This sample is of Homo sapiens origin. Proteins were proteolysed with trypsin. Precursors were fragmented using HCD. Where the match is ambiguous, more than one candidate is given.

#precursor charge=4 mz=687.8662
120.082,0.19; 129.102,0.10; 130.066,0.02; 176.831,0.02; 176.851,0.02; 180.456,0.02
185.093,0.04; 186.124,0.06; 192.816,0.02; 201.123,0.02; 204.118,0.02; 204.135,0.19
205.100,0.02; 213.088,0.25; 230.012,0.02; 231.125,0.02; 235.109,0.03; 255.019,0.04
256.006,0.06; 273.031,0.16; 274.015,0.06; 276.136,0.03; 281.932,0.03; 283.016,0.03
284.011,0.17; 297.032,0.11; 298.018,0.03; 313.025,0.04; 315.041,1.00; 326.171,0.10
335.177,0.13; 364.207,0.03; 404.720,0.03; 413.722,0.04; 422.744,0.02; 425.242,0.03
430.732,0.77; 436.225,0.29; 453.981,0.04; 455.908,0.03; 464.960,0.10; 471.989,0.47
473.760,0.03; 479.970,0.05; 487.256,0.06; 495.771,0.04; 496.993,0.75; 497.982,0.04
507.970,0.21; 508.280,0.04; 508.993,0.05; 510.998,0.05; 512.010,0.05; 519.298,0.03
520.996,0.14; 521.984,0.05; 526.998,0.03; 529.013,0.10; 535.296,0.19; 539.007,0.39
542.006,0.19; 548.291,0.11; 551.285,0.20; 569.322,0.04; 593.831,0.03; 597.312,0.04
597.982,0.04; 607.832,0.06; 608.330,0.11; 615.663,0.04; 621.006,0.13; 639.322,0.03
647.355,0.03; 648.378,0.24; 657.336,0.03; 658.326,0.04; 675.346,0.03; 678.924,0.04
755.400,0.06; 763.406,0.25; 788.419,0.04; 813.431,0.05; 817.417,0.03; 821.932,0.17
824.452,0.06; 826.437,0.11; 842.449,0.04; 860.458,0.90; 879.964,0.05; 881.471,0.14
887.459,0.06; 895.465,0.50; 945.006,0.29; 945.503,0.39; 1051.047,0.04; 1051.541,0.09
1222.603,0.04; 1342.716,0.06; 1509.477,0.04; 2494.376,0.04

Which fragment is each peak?
  204.135 y2 +GK
  335.177 y3 +M
  436.225 y4 +T
  535.296 y5 +V
  648.378 y6 +I
  763.406 y7 +D
  860.458 y8 +P
  430.732 y8++
  824.452 y15++
  569.322 b5
  755.400 b6 +W
  826.437 b7 +A
  413.722 b7++
  487.256 b8++ +F
  551.285 b9++ +Q
  607.832 b10++ +L
  1342.716 b11 +Q
  821.932 b14++ +GKD
  548.291 b14+++
  895.465 b15++ +F
  597.312 b15+++
  945.006 b16++ +V
  1051.047 b18++ +PD
  186.124 y2-H2O
  842.449 y8-H2O
  879.964 y16-NH3++
  404.720 b7-H2O++
  813.431 b14-NH3++
  129.102 a2
  185.093 int. PD-CO
  201.123 int. VT
  213.088 int. PD
  276.136 int. FQ
  326.171 int. PDI
  425.242 int. VPDI
  120.082 immonium F
  945.503 b16++ isotope

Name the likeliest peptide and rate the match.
{"VGKHFWAFQLQGKDFVPDIVTMGK": "confident, 99%"}

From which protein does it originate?
5-phosphohydroxy-L-lysine phospho-lyase (PHYKPL, Q8IUZ5), residues 255 to 278.

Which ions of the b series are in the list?
b5, b6, b7, b8, b9, b10, b11, b14, b15, b16 and b18.